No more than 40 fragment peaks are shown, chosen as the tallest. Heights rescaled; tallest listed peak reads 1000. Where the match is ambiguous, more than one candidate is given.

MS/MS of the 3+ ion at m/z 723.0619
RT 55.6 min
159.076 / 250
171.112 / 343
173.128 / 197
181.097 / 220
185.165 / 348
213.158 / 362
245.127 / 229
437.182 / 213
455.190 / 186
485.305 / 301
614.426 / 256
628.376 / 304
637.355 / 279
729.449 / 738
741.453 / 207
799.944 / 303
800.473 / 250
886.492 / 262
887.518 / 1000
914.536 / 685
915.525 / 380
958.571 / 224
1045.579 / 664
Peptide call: VLVTQYVTSMSASADVLALAK
Assignment confidence: 90%
Mods: none
Elemental formula: C96H163N23O31S
Calculated monoisotopic mass: 2166.1606 Da
Mass error: +1.5 ppm
Share of listed intensity explained: 53%
Bond coverage: 7 of 20
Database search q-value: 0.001
Taxon: Nezara viridula
Ions assigned:
159.076,int SA
185.165,a2
213.158,b2
614.426,y6
729.449,y7
800.473,y8
886.492,b8-H2O
887.518,y9
958.571,y10
1045.579,y11

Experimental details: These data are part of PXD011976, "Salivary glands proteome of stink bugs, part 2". Material from Nezara viridula was analysed. Sample conditions: material: salivary glands; sex and stage: mature female; extract: soluble protein extract, trypsin digest. The protease used was trypsin. Spectra were acquired on Q Exactive Plus.